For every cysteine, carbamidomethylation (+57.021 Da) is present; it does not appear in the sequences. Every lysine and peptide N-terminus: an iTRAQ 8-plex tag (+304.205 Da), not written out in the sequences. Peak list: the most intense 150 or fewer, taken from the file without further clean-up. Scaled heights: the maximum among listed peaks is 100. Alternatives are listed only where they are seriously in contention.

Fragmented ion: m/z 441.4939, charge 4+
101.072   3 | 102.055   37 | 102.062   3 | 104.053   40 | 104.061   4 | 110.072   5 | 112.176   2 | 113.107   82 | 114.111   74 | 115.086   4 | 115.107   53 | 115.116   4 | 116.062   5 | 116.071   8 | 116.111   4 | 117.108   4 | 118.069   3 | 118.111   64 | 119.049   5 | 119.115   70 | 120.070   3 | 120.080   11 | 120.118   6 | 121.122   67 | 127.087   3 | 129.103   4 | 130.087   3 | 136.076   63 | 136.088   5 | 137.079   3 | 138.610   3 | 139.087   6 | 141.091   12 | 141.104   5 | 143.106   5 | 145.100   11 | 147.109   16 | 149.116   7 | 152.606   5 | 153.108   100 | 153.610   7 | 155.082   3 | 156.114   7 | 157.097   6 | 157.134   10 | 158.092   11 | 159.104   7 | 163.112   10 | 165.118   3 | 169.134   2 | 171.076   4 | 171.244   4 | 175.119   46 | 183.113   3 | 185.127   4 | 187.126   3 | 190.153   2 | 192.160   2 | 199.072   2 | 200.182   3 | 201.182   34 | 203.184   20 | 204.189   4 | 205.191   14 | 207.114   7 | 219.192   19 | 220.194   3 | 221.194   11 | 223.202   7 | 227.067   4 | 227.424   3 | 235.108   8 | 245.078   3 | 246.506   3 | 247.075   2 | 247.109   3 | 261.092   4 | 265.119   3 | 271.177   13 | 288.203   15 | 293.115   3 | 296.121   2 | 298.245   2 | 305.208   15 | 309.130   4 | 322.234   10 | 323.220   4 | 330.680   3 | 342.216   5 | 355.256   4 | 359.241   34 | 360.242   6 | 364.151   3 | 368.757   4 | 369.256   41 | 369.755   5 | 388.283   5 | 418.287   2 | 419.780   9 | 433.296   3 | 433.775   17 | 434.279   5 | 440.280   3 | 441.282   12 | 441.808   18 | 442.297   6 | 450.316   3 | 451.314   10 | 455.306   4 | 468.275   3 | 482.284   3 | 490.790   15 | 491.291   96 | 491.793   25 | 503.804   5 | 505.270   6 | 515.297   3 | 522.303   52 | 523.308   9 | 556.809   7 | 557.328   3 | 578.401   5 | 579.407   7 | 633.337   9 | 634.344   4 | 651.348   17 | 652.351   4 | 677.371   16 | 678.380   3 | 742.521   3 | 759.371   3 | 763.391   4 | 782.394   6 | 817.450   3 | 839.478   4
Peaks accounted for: 175.119 y1, 288.203 y2, 359.241 y3, 522.303 y4, 651.348 y5, 782.394 y6, 369.256 b1++, 433.775 b2++, 491.291 b3++, 556.809 b4++, 158.092 y1-NH3, 271.177 y2-NH3, 342.216 y3-NH3, 505.270 y4-NH3, 633.337 y5-H2O, 482.284 b3-H2O++, 157.134 internal AL-CO, 185.127 internal AL, 207.114 internal YA-CO, 227.067 internal ED-H2O, 235.108 internal YA, 245.078 internal ED, 247.075 internal DM, 261.092 internal ME, 265.119 internal EY-CO, 293.115 internal EY, 364.151 internal EYA, 102.055 immonium E, 104.053 immonium M, 136.076 immonium Y, 113.107 reporter, 114.111 reporter, 115.107 reporter, 115.116 reporter, 116.111 reporter, 117.108 reporter, 118.111 reporter, 119.115 reporter, 120.118 reporter, 121.122 reporter, 137.079 immonium Y 13C, 360.242 y3 13C, 369.755 b1++ 13C, 434.279 b2++ 13C, 491.793 b3++ 13C, 523.308 y4 13C, 634.344 y5-H2O 13C, 652.351 y5 13C
Suggested sequence: KEDMEYALR, secure, 99%
Formula: C63[13C]14H127N19[15N]2O23S
Theoretical neutral mass: 1761.9545 Da
Mass error: -4.5 ppm
Explained intensity: 63%
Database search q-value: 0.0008
Stretches of unproven order: none

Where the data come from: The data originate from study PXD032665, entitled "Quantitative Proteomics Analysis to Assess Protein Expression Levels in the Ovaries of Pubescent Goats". The material is from Capra hircus. The proteins had been digested by trypsin. Spectra were acquired on Q Exactive HF.